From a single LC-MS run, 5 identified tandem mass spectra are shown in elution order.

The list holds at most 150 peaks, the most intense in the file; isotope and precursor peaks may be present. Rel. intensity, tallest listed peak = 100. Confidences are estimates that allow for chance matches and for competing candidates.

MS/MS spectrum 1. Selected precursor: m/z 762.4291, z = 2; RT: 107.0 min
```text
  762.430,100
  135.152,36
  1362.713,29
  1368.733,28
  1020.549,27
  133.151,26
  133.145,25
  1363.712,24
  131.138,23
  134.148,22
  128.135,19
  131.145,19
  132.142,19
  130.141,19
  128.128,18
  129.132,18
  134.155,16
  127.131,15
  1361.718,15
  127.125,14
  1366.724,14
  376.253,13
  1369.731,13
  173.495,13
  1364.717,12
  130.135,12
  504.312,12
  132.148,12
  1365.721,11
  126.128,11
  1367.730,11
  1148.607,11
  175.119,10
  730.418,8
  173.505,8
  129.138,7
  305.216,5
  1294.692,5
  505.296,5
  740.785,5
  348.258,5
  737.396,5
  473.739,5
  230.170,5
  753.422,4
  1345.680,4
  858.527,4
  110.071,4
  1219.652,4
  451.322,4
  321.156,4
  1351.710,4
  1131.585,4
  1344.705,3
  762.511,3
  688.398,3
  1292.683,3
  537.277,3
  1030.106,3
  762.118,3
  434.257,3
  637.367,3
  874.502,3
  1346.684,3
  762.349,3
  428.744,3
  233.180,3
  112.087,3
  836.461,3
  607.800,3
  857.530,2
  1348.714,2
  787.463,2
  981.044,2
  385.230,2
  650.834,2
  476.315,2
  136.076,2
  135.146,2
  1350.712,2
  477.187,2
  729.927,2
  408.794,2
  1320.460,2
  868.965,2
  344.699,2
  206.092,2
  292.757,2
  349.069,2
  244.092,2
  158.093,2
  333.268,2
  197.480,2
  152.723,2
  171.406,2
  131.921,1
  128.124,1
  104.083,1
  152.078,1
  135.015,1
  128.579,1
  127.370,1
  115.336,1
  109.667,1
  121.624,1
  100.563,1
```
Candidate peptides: {"(tmtpro)-AQPSVSLGAAYR": "99%"}
Peak labels:
| m/z | ion |
|---|---|
| 112.087 | imm(R-NH3) |
| 126.128 | reporter ion |
| 127.125 | reporter ion |
| 127.131 | reporter ion |
| 128.124 | reporter ion |
| 128.128 | reporter ion |
| 128.135 | reporter ion |
| 129.132 | reporter ion |
| 129.138 | reporter ion |
| 130.135 | reporter ion |
| 130.141 | reporter ion |
| 131.138 | reporter ion |
| 131.145 | reporter ion |
| 132.142 | reporter ion |
| 132.148 | reporter ion |
| 133.145 | reporter ion |
| 133.151 | reporter ion |
| 134.148 | reporter ion |
| 134.155 | reporter ion |
| 135.146 | reporter ion |
| 135.152 | reporter ion |
| 136.076 | imm(Y) |
| 158.093 | y1-NH3 |
| 175.119 | y1 |
| 305.216 | tag ion |
| 321.156 | y2-NH3 |
| 348.258 | a1 |
| 376.253 | b1 |
| 476.315 | a2 |
| 504.312 | b2 |
| 537.277 | y5 |
| 688.398 | b4 |
| 737.396 | y7 |
| 753.422 | prec-H2O^2+ |
| 762.430 | prec^2+ |
| 787.463 | b5 |
| 836.461 | y8 |
| 874.502 | b6 |
| 1020.549 | y10 |
| 1131.585 | y11-NH3 |
| 1148.607 | y11 |

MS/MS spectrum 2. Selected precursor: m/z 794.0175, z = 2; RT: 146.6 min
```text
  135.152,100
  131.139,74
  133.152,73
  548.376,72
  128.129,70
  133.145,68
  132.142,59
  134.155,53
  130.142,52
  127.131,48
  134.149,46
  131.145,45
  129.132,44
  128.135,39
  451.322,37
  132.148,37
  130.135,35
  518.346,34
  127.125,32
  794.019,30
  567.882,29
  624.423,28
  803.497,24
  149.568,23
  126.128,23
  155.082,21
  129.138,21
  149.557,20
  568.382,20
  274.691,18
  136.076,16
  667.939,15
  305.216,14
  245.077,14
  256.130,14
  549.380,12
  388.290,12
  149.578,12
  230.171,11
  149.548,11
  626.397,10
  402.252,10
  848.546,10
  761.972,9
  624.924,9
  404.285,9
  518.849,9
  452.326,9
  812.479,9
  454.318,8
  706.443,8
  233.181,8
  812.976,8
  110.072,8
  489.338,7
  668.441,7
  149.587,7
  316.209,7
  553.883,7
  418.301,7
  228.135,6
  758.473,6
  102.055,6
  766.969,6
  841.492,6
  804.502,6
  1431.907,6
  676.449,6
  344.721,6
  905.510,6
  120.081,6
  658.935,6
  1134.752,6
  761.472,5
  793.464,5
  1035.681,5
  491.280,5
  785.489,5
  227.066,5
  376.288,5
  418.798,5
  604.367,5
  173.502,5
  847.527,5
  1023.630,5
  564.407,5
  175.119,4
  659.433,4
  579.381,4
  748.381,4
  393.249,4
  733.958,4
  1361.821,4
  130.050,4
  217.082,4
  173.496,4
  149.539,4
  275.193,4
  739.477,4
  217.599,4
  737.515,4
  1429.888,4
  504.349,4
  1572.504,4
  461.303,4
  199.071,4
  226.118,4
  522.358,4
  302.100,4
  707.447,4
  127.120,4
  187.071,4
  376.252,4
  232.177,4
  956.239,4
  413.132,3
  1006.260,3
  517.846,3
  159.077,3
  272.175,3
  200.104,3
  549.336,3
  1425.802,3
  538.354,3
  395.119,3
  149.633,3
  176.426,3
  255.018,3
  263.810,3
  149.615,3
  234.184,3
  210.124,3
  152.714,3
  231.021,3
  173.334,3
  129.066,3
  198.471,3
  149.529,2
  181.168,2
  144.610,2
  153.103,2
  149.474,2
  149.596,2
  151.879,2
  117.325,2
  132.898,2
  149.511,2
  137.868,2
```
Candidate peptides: {"(tmtpro)-LAHLGVQIK(tmtpro)": "90%"}
Peak labels:
| m/z | ion |
|---|---|
| 110.072 | imm(H) |
| 126.128 | reporter ion |
| 127.120 | reporter ion |
| 127.125 | reporter ion |
| 127.131 | reporter ion |
| 128.129 | reporter ion |
| 128.135 | reporter ion |
| 129.132 | reporter ion |
| 129.138 | reporter ion |
| 130.135 | reporter ion |
| 130.142 | reporter ion |
| 131.139 | reporter ion |
| 131.145 | reporter ion |
| 132.142 | reporter ion |
| 132.148 | reporter ion |
| 133.145 | reporter ion |
| 133.152 | reporter ion |
| 134.149 | reporter ion |
| 134.155 | reporter ion |
| 135.152 | reporter ion |
| 305.216 | tag ion |
| 418.301 | b1 |
| 451.322 | y1 |
| 452.326 | y1 isotope |
| 489.338 | b2 |
| 564.407 | y2 |
| 626.397 | b3 |
| 739.477 | b4 |
| 794.019 | prec^2+ |
| 1023.630 | b7 |
Probable second peptide in the scan: (tmtpro)-K(tmtpro)VAQVLSC(cam)EGEDEDEAPGTPK(tmtpro) (4+), giving y2 548.376, y4 706.443, y5 803.497, b4 1035.681, b5 1134.752

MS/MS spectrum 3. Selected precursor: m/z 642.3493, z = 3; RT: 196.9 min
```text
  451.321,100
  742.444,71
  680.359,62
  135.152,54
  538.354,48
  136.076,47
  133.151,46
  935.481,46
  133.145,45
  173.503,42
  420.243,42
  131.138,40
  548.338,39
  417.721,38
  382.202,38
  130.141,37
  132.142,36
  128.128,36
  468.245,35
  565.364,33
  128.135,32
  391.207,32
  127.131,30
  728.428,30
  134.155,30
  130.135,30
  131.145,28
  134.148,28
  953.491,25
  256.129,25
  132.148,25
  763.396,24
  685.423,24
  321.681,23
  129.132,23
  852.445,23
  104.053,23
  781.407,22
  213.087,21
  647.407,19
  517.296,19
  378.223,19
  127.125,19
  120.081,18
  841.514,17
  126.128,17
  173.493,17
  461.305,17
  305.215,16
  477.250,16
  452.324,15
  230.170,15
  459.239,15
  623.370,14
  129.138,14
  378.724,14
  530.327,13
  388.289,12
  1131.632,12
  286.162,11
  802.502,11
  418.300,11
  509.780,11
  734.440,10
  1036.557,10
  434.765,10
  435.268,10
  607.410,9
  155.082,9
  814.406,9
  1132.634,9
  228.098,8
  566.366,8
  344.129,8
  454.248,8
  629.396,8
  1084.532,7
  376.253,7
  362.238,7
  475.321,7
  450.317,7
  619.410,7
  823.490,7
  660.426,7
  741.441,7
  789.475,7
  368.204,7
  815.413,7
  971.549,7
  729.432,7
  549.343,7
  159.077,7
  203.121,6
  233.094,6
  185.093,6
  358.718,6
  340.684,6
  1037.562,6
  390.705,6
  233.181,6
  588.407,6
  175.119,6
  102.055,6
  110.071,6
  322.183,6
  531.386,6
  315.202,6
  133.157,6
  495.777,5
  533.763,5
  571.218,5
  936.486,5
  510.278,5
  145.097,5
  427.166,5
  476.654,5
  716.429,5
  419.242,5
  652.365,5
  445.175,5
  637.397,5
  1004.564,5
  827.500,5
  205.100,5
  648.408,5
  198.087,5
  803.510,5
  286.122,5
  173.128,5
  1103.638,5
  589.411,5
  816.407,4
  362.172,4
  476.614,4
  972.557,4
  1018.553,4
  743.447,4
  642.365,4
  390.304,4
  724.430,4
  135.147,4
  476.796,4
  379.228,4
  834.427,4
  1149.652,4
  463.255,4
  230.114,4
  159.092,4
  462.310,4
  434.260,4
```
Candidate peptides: {"(tmtpro)-DPYTATMVGFSK(tmtpro)": "99%"}
Peak labels:
| m/z | ion |
|---|---|
| 104.053 | imm(M) |
| 120.081 | imm(F) |
| 126.128 | reporter ion |
| 127.125 | reporter ion |
| 127.131 | reporter ion |
| 128.128 | reporter ion |
| 128.135 | reporter ion |
| 129.132 | reporter ion |
| 129.138 | reporter ion |
| 130.135 | reporter ion |
| 130.141 | reporter ion |
| 131.138 | reporter ion |
| 131.145 | reporter ion |
| 132.142 | reporter ion |
| 132.148 | reporter ion |
| 133.145 | reporter ion |
| 133.151 | reporter ion |
| 133.157 | reporter ion |
| 134.148 | reporter ion |
| 134.155 | reporter ion |
| 135.147 | reporter ion |
| 135.152 | reporter ion |
| 136.076 | imm(Y) |
| 205.100 | internal GF |
| 233.094 | internal TM |
| 305.215 | tag ion |
| 362.172 | internal PYT |
| 420.243 | b1 |
| 451.321 | y1 |
| 452.324 | y1 isotope |
| 517.296 | b2 |
| 538.354 | y2 |
| 652.365 | a3 |
| 680.359 | b3 |
| 685.423 | y3 |
| 724.430 | y4-H2O |
| 742.444 | y4 |
| 743.447 | y4 isotope |
| 763.396 | b4-H2O |
| 781.407 | b4 |
| 834.427 | b5-H2O |
| 841.514 | y5 |
| 852.445 | b5 |
| 935.481 | b6-H2O |
| 936.486 | b6-H2O isotope |
| 953.491 | b6 |
| 1084.532 | b7 |

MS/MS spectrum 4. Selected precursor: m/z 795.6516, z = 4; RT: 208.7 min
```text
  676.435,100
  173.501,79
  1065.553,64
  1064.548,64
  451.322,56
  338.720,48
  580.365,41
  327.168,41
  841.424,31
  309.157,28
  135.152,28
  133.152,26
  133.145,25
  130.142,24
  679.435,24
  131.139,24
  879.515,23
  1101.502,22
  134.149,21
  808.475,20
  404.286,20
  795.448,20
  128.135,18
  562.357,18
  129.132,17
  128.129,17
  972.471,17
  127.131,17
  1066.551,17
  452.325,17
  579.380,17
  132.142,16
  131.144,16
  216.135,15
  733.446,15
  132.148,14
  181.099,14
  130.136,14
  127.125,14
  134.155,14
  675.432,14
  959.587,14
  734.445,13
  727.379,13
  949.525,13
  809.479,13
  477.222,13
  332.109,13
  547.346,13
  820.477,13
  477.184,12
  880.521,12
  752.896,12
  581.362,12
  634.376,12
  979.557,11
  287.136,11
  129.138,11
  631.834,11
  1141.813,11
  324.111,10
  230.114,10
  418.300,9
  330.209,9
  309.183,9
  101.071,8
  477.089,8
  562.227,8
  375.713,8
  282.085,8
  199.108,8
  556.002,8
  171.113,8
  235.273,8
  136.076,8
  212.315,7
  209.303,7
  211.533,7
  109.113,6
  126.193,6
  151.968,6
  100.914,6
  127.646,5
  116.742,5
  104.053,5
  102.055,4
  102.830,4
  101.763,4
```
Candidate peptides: {"(tmtpro)-VYC(cam)NMETGQTC(cam)VFPTQPSVPQK(tmtpro)": "90%"}
Peak labels:
| m/z | ion |
|---|---|
| 101.071 | imm(Q) |
| 102.055 | imm(E) |
| 104.053 | imm(M) |
| 127.125 | reporter ion |
| 127.131 | reporter ion |
| 128.129 | reporter ion |
| 128.135 | reporter ion |
| 129.132 | reporter ion |
| 129.138 | reporter ion |
| 130.136 | reporter ion |
| 130.142 | reporter ion |
| 131.139 | reporter ion |
| 131.144 | reporter ion |
| 132.142 | reporter ion |
| 132.148 | reporter ion |
| 133.145 | reporter ion |
| 133.152 | reporter ion |
| 134.149 | reporter ion |
| 134.155 | reporter ion |
| 135.152 | reporter ion |
| 136.076 | imm(Y) |
| 287.136 | internal TGQ |
| 309.157 | internal PTQ-H2O |
| 327.168 | internal PTQ |
| 330.209 | y3-NH3^2+ |
| 338.720 | y3^2+ |
| 404.286 | b1 |
| 451.322 | y1 |
| 452.325 | y1 isotope |
| 562.357 | y2-NH3 |
| 579.380 | y2 |
| 634.376 | y9-H2O^2+ |
| 676.435 | y3 |
| 727.379 | b3 |
| 841.424 | b4 |
| 959.587 | y6 |
| 972.471 | b5 |
| 1101.502 | b6 |

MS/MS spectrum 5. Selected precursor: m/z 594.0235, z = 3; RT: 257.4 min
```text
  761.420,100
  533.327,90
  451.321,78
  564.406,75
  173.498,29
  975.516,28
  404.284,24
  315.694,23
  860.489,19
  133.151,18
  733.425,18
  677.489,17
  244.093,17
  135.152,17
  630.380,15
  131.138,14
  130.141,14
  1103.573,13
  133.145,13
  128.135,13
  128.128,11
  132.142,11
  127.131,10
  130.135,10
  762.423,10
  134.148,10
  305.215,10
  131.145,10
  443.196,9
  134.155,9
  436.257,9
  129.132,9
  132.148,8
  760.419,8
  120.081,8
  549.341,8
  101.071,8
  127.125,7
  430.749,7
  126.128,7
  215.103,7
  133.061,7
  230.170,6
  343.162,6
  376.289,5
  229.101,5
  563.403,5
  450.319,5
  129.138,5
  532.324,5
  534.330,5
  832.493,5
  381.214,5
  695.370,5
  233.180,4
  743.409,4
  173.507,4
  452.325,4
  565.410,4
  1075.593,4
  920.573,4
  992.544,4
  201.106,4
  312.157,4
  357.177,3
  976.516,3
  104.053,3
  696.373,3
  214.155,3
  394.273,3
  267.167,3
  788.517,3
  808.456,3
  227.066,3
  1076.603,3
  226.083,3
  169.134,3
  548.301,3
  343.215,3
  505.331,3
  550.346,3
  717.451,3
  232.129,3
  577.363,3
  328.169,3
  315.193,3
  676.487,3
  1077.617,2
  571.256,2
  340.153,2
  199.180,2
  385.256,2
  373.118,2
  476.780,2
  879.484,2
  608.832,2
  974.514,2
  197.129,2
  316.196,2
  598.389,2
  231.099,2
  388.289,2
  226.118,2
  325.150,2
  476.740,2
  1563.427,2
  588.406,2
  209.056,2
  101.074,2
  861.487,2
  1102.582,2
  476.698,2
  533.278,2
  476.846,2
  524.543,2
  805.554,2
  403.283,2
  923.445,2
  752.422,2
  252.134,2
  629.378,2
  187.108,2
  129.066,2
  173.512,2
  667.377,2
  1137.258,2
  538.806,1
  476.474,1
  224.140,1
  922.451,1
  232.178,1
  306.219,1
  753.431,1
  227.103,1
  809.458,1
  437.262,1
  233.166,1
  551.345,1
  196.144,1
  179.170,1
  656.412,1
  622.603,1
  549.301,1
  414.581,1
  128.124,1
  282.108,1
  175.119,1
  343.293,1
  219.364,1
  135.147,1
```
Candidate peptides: {"(tmtpro)-VEPMVDQLLK(tmtpro)": "99%"}
Peak labels:
| m/z | ion |
|---|---|
| 101.071 | imm(Q) |
| 104.053 | imm(M) |
| 126.128 | reporter ion |
| 127.125 | reporter ion |
| 127.131 | reporter ion |
| 128.124 | reporter ion |
| 128.128 | reporter ion |
| 128.135 | reporter ion |
| 129.132 | reporter ion |
| 129.138 | reporter ion |
| 130.135 | reporter ion |
| 130.141 | reporter ion |
| 131.138 | reporter ion |
| 131.145 | reporter ion |
| 132.142 | reporter ion |
| 132.148 | reporter ion |
| 133.145 | reporter ion |
| 133.151 | reporter ion |
| 134.148 | reporter ion |
| 134.155 | reporter ion |
| 135.147 | reporter ion |
| 135.152 | reporter ion |
| 187.108 | internal VD-CO |
| 201.106 | internal PM-CO |
| 215.103 | internal VD |
| 227.103 | internal EP |
| 229.101 | internal PM |
| 244.093 | internal DQ |
| 305.215 | tag ion |
| 306.219 | tag ion isotope |
| 328.169 | internal PMV |
| 343.162 | internal VDQ |
| 357.177 | internal DQL |
| 376.289 | a1 |
| 403.283 | y4^2+ |
| 404.284 | b1 |
| 443.196 | internal PMVD |
| 451.321 | y1 |
| 452.325 | y1 isotope |
| 505.331 | a2 |
| 533.327 | b2 |
| 534.330 | b2 isotope |
| 564.406 | y2 |
| 565.410 | y2 isotope |
| 571.256 | internal PMVDQ |
| 630.380 | b3 |
| 677.489 | y3 |
| 733.425 | a4 |
| 743.409 | b4-H2O |
| 761.420 | b4 |
| 762.423 | b4 isotope |
| 788.517 | y4-NH3 |
| 805.554 | y4 |
| 832.493 | a5 |
| 860.489 | b5 |
| 861.487 | b5 isotope |
| 920.573 | y5 |
| 975.516 | b6 |
| 976.516 | b6 isotope |
| 1103.573 | b7 |

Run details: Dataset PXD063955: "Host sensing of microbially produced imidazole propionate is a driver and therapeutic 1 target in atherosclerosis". The sample was sourced from Mus musculus. Proteins were subjected to digestion with trypsin. Instrument: Orbitrap Fusion; fragmentation: HCD.